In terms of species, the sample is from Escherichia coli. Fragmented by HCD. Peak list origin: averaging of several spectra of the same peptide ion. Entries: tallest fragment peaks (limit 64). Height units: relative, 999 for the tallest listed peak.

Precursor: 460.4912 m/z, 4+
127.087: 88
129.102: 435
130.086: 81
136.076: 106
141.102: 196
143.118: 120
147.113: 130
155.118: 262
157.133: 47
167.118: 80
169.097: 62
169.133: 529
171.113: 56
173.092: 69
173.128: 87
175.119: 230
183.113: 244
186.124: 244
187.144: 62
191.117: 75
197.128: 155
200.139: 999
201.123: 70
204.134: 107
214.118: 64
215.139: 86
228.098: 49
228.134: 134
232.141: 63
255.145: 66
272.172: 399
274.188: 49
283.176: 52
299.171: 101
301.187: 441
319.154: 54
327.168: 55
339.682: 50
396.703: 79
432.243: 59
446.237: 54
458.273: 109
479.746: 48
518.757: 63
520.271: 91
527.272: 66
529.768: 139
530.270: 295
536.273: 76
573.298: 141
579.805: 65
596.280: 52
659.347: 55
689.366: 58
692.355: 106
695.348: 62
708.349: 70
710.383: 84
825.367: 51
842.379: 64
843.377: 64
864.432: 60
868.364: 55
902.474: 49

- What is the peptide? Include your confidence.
  NIPV(+31.99)GSTVHNVEMKPGK, probability 0.99

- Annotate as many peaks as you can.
  y(1)-H2O at 129.10, y(1)-NH3 at 130.09, y(1) at 147.11, y(2)-H2O at 186.12, a(2) at 200.14, y(2) at 204.13, b(2) at 228.13, y(3)-H2O at 283.18, y(3) at 301.19, y(9)++ at 520.27, y(6) at 689.37, y(13)++ at 692.36, y(8) at 902.47

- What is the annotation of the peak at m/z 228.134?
  m/z 228.134 is assigned as b(2), that is, the first 2 residues (NI), charge 1+.

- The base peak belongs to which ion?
  The identity of the m/z 200.139 peak is a(2): the first 2 residues (NI), charge 1+, minus CO.

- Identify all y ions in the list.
  y1, y2, y3, y6, y8, y9 and y13.

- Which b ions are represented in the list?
  b2.